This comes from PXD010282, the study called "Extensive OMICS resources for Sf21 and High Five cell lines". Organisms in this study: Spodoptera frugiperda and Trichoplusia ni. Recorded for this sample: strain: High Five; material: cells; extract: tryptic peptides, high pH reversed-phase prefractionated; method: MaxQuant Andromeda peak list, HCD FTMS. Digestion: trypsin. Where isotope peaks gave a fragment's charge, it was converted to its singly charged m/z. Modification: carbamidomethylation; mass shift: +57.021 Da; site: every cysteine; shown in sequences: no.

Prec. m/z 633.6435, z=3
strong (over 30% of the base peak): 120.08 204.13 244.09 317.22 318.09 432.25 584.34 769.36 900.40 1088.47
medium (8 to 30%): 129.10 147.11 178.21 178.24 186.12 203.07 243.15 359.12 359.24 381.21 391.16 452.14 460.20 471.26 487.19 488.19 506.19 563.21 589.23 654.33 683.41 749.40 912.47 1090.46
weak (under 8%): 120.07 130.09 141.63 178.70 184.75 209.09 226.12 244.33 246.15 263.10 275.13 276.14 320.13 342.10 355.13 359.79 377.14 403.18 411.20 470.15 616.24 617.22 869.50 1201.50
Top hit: NKLDIVQGMMDCLYAK (confidence 99%)
Modifications: only the fixed ones
Elemental formula: C81H135N21O25S3
Intensity explained: 28%
Backbone bonds with an ion: 10 of 15
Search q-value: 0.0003
Taxon: Trichoplusia ni
Peak assignments: 584.34: b5 | 1088.47: y9 | 900.40: y7 | 769.36: y6 | 147.11: y1 | 129.10: y1-H2O | 243.15: b2 | 381.21: y3 | 683.41: b6 | 654.33: y5 | 471.26: b4 | 226.12: b2-NH3 | 130.09: y1-NH3